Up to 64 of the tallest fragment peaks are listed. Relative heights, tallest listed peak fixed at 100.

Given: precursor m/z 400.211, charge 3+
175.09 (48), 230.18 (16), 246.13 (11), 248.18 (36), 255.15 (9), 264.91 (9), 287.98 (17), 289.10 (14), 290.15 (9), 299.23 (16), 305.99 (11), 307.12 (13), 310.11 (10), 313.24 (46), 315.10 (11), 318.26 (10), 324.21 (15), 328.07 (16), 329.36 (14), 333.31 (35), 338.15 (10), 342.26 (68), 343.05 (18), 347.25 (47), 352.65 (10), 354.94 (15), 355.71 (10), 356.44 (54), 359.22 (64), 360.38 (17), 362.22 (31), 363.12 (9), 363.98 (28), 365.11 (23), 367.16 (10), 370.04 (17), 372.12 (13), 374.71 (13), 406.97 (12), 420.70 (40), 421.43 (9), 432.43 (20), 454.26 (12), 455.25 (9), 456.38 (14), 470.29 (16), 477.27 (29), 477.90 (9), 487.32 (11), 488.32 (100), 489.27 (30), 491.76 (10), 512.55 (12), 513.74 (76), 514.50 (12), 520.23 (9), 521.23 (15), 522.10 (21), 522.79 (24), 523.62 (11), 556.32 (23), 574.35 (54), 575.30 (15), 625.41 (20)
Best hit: (tmt)-C(cam)PSHELAR (confidence 99%)
Mods: a TMT 6/10/11-plex tag on the N-terminus and carbamidomethylation on C1 | Chemical formula: C47[13C]4H84N15[15N]O15S | Monoisotopic mass: 1197.6127 Da | Explained intensity: 41% | Backbone bonds with an ion: 6 of 7 | Organism: Pelagomonas calceolata | Observed mass: 1197.611 Da | Order not fixed by the main ion series: C1-P2
Matched peaks:
175.09: y1+
246.13: y2+
359.22: y3+
488.32: y4+
625.41: y5+
313.24: y5++
487.32: b2+
574.35: b3+
356.44: b4++
420.70: b5++
477.27: b6++
556.32: b3-H2O+
362.22: a1+
360.38: y3+ isotope
489.27: y4+ isotope
575.30: b3+ isotope

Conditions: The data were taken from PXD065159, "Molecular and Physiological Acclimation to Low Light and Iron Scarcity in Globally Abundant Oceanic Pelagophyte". The sample was obtained from Pelagomonas calceolata. Sample details: strain: CCMP1756; material: cells; medium: Aquil synthetic seawater; mixed conditions: iron replete, deplete and resupply at high and low light, day and night, plus pooled reference; fraction: 3. Proteolysis: trypsin. Setup: LTQ Orbitrap Velos, CID. Fragment m/z values are accurate only to about 0.5.